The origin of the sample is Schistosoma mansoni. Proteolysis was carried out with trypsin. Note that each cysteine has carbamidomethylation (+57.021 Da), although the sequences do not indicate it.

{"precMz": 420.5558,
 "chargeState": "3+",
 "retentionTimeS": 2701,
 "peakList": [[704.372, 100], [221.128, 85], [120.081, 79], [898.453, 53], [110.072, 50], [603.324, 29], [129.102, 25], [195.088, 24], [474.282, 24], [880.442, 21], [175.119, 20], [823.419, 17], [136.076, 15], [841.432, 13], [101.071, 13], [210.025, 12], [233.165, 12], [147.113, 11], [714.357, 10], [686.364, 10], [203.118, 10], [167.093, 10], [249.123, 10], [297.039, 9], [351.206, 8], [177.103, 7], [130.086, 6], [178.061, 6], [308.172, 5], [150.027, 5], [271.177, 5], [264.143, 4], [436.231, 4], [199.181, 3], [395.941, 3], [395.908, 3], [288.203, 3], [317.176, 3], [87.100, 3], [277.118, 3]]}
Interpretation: TFIGHTEWIR
How sure: 0.99
Modifications: none
Monoisotopic mass: 1258.6459 Da
Mass error: -0.2 ppm
Cleavages seen: 8 of 9
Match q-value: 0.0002
Precursor neutral mass: 1258.646 Da
Fragment assignments:
ion	m/z
H immonium	110.072
F immonium	120.081
internal GH-CO	167.093
y1	175.119
internal GH	195.088
a2	221.128
b2	249.123
y2-NH3	271.177
y2	288.203
internal IGH	308.172
y3	474.282
y4	603.324
y5-H2O	686.364
y5	704.372
y6-H2O	823.419
y6	841.432
y7-H2O	880.442
y7	898.453